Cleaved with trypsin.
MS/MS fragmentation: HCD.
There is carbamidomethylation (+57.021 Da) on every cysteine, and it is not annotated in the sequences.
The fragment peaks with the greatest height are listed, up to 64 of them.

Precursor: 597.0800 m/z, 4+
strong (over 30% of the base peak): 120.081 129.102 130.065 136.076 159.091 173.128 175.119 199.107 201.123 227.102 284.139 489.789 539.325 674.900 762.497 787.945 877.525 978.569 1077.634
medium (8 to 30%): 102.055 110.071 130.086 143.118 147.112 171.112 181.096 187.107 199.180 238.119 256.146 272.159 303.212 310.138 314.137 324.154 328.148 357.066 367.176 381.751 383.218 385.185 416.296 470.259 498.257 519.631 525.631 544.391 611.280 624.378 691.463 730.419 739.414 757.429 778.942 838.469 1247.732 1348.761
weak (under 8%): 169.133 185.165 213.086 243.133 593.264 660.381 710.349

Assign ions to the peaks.
102.06 [imm(E)], 120.08 [imm(F)], 143.12 [int(GL-CO)], 159.09 [imm(W)], 171.11 [int(GL)], 173.13 [a2], 175.12 [y1], 181.10 [int(TP-H2O)], 199.11 [int(TP)], 201.12 [b2], 227.10 [int(PE)], 256.15 [int(PW-CO)], 272.16 [int(TGL)], 284.14 [int(PW)], 303.21 [y2], 310.14 [int(TPE-H2O)], 324.15 [int(PEP)], 328.15 [int(TPE)], 367.18 [int(PWT-H2O)], 381.75 [y6++], 385.19 [int(PWT)], 416.30 [y3], 489.79 [y8++], 498.26 [int(PETGL)], 525.63 [y14+++], 539.33 [y9++], 544.39 [y4], 611.28 [int(PEPWT)], 624.38 [y11++], 674.90 [y12++], 691.46 [y5], 710.35 [b6], 730.42 [y13-H2O++], 739.41 [y13++], 762.50 [y6], 778.94 [y14-H2O++], 787.95 [y14++], 838.47 [y15++], 877.53 [y7], 978.57 [y8], 1077.63 [y9], 1247.73 [y11]

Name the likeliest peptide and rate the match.
LSPEPWTPETGLVTDAFKLKR
How sure: 0.90

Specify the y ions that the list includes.
y1, y2, y3, y4, y5, y6, y7, y8, y9, y11, y12, y13, y14 and y15.

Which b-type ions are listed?
b2 and b6.

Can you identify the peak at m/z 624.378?
The signal at m/z 624.378 is annotated y11++: the last 11 residues (GLVTDAFKLKR), charge 2+.